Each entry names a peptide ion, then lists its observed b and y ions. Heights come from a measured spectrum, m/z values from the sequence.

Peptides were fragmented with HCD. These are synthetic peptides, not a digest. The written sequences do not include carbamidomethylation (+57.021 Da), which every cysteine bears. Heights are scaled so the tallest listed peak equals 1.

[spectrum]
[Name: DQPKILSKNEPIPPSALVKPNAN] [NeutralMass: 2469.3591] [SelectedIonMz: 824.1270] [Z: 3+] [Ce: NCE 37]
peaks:
133.06 <0.704> (y1), 244.09 <0.488> (b2), 341.15 <0.091> (b3), 415.19 <0.492> (y4), 455.77 <0.073> (b8^2+), 505.79 <0.346> (y10^2+), 543.29 <0.443> (y5), 554.31 <1.000> (y11^2+),
582.32 <0.276> (b5), 625.84 <0.071> (b11^2+), 642.36 <0.160> (y6), 695.41 <0.164> (b6), 755.44 <0.098> (y7), 782.44 <0.113> (b7), 826.48 <0.167> (y8), 910.54 <0.190> (b8),
913.51 <0.190> (y9), 1010.56 <0.190> (y10), 1107.62 <0.325> (y11)

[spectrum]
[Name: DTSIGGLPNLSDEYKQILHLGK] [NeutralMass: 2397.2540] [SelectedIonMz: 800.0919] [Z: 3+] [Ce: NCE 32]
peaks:
147.11 <0.040> (y1), 204.13 <0.076> (y2), 217.08 <0.124> (b2), 304.11 <0.093> (b3), 317.22 <0.132> (y3), 454.28 <0.179> (y4), 531.24 <0.026> (b6), 567.36 <0.086> (y5),
680.45 <0.034> (y6), 715.89 <0.038> (y12^2+), 772.43 <0.087> (y13^2+), 808.50 <0.061> (y7), 829.45 <0.032> (y14^2+), 877.98 <1.000> (y15^2+), 934.52 <0.080> (y16^2+), 936.60 <0.053> (y8),
963.03 <0.098> (y17^2+), 991.54 <0.630> (y18^2+), 1048.08 <0.048> (y19^2+), 1091.60 <0.057> (y20^2+), 1228.70 <0.069> (y10), 1343.73 <0.061> (y11), 1430.76 <0.119> (y12), 1543.85 <0.027> (y13)

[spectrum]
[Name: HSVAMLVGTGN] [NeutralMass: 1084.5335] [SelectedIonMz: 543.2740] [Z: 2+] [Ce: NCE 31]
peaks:
133.06 <1.000> (y1), 190.08 <0.669> (y2), 225.10 <0.137> (b2), 291.13 <0.200> (y3), 320.17 <0.116> (b6^2+), 324.17 <0.087> (b3), 348.15 <0.384> (y4), 369.70 <0.188> (b7^2+),
395.20 <0.166> (b4), 398.21 <0.096> (b8^2+), 447.22 <0.187> (y5), 448.74 <0.027> (b9^2+), 526.24 <0.397> (b5), 560.30 <0.032> (y6), 639.33 <0.828> (b6), 738.40 <0.551> (b7),
795.42 <0.215> (b8), 896.47 <0.104> (b9), 953.49 <0.109> (b10)

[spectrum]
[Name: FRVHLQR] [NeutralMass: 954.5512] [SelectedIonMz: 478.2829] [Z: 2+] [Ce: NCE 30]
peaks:
175.12 <1.000> (y1), 277.16 <0.065> (y4^2+), 303.18 <0.081> (y2), 304.18 <0.227> (b2), 326.70 <0.087> (y5^2+), 391.23 <0.274> (b6^2+), 416.26 <0.167> (y3), 540.30 <0.198> (b4),
553.32 <0.282> (y4), 652.39 <0.621> (y5), 653.39 <0.440> (b5), 781.45 <0.550> (b6)

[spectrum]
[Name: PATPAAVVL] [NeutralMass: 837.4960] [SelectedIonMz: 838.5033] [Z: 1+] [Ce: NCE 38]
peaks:
132.10 <0.002> (y1), 169.10 <1.000> (b2), 231.17 <0.059> (y2), 270.14 <0.778> (b3), 330.24 <0.004> (y3), 367.20 <0.041> (b4), 401.28 <0.003> (y4), 438.23 <0.077> (b5),
509.27 <0.267> (b6), 569.37 <0.019> (y6), 608.34 <0.064> (b7), 707.41 <0.007> (b8)

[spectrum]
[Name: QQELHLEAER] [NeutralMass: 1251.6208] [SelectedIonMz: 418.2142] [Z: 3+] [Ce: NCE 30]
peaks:
175.12 <0.284> (y1), 257.12 <0.009> (b2), 304.16 <0.079> (y2), 309.17 <0.026> (y5^2+), 375.20 <0.482> (y3), 375.20 <0.482> (b6^2+), 377.70 <0.751> (y6^2+), 386.17 <0.008> (b3),
434.24 <0.194> (y7^2+), 498.76 <0.134> (y8^2+), 499.25 <0.039> (b4), 504.24 <0.876> (y4), 562.79 <0.011> (y9^2+), 617.33 <1.000> (y5), 754.38 <0.168> (y6), 867.47 <0.032> (y7)

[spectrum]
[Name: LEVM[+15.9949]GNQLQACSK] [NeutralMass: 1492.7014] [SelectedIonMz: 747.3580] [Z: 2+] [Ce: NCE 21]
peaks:
147.11 <0.041> (y1), 234.14 <0.140> (y2), 243.13 <0.252> (b2), 342.20 <0.124> (b3), 394.18 <0.201> (y3), 465.21 <0.333> (y4), 489.24 <0.175> (b4), 546.26 <0.027> (b5),
576.76 <0.209> (y10^2+), 593.27 <0.235> (y5), 626.29 <1.000> (y11^2+), 660.30 <0.043> (b6), 690.82 <0.054> (y12^2+), 706.36 <0.151> (y6), 788.36 <0.070> (b7), 834.41 <0.073> (y7),
901.44 <0.079> (b8), 948.46 <0.057> (y8), 1005.48 <0.300> (y9), 1029.50 <0.105> (b9), 1100.54 <0.066> (b10), 1152.51 <0.190> (y10), 1251.58 <0.081> (y11), 1260.57 <0.053> (b11),
1347.60 <0.020> (b12)

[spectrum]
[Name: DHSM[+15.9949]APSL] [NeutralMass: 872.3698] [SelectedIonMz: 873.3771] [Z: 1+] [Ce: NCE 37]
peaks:
219.13 <0.053> (y2), 253.09 <1.000> (b2), 316.19 <0.313> (y3), 340.13 <0.504> (b3), 387.22 <0.055> (y4), 487.16 <0.257> (b4), 558.20 <0.083> (b5)

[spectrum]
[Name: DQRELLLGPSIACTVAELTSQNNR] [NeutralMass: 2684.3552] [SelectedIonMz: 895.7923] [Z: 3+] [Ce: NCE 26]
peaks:
175.12 <0.089> (y1), 289.16 <0.101> (y2), 403.20 <0.311> (y3), 529.24 <0.027> (b4), 531.26 <0.311> (y4), 555.30 <0.075> (b10^2+), 566.29 <0.049> (y10^2+), 611.84 <0.057> (b11^2+),
618.30 <0.819> (y5), 642.32 <0.143> (b5), 647.36 <0.332> (b12^2+), 696.83 <0.036> (y12^2+), 719.34 <0.930> (y6), 727.38 <0.101> (b13^2+), 755.40 <0.321> (b6), 777.90 <0.211> (b14^2+),
827.44 <0.286> (b15^2+), 832.43 <0.553> (y7), 862.95 <0.308> (b16^2+), 868.49 <0.922> (b7), 880.93 <0.049> (y16^2+), 909.44 <0.202> (y17^2+), 925.51 <0.284> (b8), 927.47 <0.385> (b17^2+),
961.47 <0.558> (y8), 965.99 <0.085> (y18^2+), 984.02 <0.206> (b18^2+), 1032.51 <1.000> (y9), 1034.54 <0.256> (b19^2+), 1109.59 <0.061> (b10), 1131.58 <0.172> (y10), 1222.68 <0.145> (b11),
1232.62 <0.116> (y11), 1293.72 <0.108> (b12), 1392.65 <0.093> (y12), 1463.69 <0.039> (y13)

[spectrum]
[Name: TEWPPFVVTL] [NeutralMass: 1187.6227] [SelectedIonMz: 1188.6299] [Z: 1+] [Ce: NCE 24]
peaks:
514.23 <0.078> (b4), 758.35 <0.070> (b6), 772.46 <1.000> (y7), 857.42 <0.416> (b7), 956.49 <0.380> (b8), 958.54 <0.318> (y8)

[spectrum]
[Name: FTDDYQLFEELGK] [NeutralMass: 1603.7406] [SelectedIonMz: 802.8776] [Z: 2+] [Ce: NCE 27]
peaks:
147.11 <0.131> (y1), 204.13 <0.651> (y2), 249.12 <0.874> (b2), 317.22 <0.409> (y3), 364.15 <0.182> (b3), 446.26 <0.381> (y4), 479.18 <0.528> (b4), 482.26 <0.011> (y8^2+),
563.79 <0.028> (y9^2+), 575.30 <0.523> (y5), 642.24 <0.215> (b5), 678.82 <0.011> (y11^2+), 722.37 <1.000> (y6), 729.34 <0.079> (y12^2+), 770.30 <0.164> (b6), 835.46 <0.925> (y7),
883.38 <0.144> (b7), 963.51 <0.613> (y8), 1030.45 <0.039> (b8), 1126.58 <0.375> (y9), 1241.60 <0.295> (y10), 1288.54 <0.033> (b10), 1356.63 <0.904> (y11), 1401.62 <0.024> (b11),
1457.68 <0.168> (y12)

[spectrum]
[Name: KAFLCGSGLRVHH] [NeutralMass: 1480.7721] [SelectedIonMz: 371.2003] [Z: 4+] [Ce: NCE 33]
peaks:
156.08 <1.000> (y1), 200.14 <0.042> (b2), 293.14 <0.024> (y2), 331.20 <0.027> (y5^2+), 339.18 <0.006> (b6^2+), 347.21 <0.224> (b3), 359.71 <0.051> (y6^2+), 392.20 <0.012> (y3),
397.22 <0.007> (b11^3+), 403.23 <0.055> (y7^2+), 431.74 <0.175> (y8^2+), 460.29 <0.139> (b4), 511.75 <0.041> (y9^2+), 548.31 <0.014> (y4), 661.39 <0.009> (y5), 718.41 <0.021> (y6),
805.44 <0.008> (y7), 862.46 <0.009> (y8)